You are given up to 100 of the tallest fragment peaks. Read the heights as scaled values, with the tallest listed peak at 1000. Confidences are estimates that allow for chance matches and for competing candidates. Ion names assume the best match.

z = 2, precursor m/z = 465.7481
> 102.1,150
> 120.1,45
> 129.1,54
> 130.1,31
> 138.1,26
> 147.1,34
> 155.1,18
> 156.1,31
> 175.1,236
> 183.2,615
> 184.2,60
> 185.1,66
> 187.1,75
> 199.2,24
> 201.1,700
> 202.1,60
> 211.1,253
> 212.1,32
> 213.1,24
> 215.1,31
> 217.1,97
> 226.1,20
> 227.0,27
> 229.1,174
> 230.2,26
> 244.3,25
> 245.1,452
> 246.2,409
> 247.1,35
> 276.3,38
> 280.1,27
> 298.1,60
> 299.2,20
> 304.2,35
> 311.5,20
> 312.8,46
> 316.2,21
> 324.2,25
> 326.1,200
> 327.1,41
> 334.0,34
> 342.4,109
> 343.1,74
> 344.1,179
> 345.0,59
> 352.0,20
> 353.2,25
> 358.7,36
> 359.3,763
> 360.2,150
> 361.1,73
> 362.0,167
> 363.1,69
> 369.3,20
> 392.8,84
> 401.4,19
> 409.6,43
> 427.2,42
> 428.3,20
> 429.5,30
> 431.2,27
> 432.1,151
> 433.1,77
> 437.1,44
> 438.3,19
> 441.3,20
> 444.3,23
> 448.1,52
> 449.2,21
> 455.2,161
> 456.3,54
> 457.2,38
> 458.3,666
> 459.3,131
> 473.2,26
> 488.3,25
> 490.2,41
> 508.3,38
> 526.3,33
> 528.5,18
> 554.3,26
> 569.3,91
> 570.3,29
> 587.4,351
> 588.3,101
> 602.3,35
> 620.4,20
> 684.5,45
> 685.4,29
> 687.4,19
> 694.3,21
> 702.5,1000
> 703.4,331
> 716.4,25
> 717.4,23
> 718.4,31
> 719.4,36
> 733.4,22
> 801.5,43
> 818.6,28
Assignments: 175.1 -> y1+, 359.3 -> y3+, 458.3 -> y4+, 587.4 -> y5+, 702.5 -> y6+, 801.5 -> y7+, 229.1 -> b2+, 344.1 -> b3+, 473.2 -> b4+, 441.3 -> y4-NH3+, 569.3 -> y5-H2O+, 211.1 -> b2-H2O+, 326.1 -> b3-H2O+, 455.2 -> b4-H2O+, 554.3 -> b5-H2O+, 102.1 -> a1+, 201.1 -> a2+, 316.2 -> a3+, 360.2 -> y3+ iso1, 456.3 -> b4-H2O+ iso1, 459.3 -> y4+ iso1, 588.3 -> y5+ iso1, 703.4 -> y6+ iso1
Best hit: EVDEVIAR (confidence 99%)
Modifications: none | Theoretical neutral mass: 929.4818 Da | Bond coverage: 6 of 7 | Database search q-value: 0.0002 | Protein: Trigger factor (tig, Q72CE9) | Neutral mass: 929.482 Da | Order taken from the database: I6-A7

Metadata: The sample: organism: Ruminiclostridium cellulolyticum + Desulfovibrio vulgaris + Methanospirillum hungatei + Methanosaeta concilii; strain: H10 + Hildenborough + JF-1 + GP6; material: cells (quad-culture cell pellet); medium: modified VM medium with 10 g/L cellulose. The digesting enzyme was trypsin. Measured on LTQ Orbitrap Elite (HCD). Expect fragment mass errors of up to 0.5 m/z.